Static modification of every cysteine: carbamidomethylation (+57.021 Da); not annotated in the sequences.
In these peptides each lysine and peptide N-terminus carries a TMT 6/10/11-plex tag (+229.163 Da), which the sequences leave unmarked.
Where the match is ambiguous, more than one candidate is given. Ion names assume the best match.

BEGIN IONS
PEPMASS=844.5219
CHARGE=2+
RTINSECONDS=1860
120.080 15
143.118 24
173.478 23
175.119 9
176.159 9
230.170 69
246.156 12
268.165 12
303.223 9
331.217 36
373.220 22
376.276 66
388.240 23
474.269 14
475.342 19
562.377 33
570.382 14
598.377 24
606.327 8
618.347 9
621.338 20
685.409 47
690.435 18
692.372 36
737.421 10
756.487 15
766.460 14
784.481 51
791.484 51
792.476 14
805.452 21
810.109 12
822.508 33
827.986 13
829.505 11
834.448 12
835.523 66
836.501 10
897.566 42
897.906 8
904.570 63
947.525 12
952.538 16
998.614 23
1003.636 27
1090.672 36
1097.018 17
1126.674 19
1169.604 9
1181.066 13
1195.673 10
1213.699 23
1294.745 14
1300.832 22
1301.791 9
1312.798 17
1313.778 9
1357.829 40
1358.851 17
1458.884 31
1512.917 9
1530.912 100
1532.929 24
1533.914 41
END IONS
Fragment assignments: 230.170 cleaved tag | 268.165 int. GPL | 303.223 a1 | 331.217 b1 | 376.276 y1 | 388.240 b2 | 475.342 y2 | 562.377 y3 | 570.382 a4 | 598.377 b4 | 685.409 b5 | 690.435 y4 | 756.487 a6 | 766.460 b6-H2O | 784.481 b6 | 791.484 y5 | 835.523 precursor-H2O^2+ | 897.566 b7 | 904.570 y6 | 998.614 b8 | 1003.636 y7 | 1090.672 y8 | 1126.674 b9 | 1213.699 b10 | 1357.829 y11
Peptide: TGPLSVLTQSVK (99%)
Mods: only the fixed ones
Theoretical neutral mass: 1687.0286 Da
Precursor mass error: +0.4 ppm
Explained intensity: 54%
Bonds covered: 10 of 11
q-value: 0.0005
Taxon: Chlamydomonas reinhardtii
Order not shown by the fragments: P3-L4

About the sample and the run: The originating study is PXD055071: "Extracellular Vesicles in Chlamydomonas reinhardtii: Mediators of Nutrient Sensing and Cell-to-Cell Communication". Sample organism: Chlamydomonas reinhardtii. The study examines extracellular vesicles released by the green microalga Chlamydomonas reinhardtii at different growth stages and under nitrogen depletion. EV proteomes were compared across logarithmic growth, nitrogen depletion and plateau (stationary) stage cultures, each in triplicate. Conditions of this sample: material: extracellular vesicles from culture medium. Peptides were produced with trypsin as the protease. The fragmentation method was HCD, and the measurements were made on Orbitrap Fusion.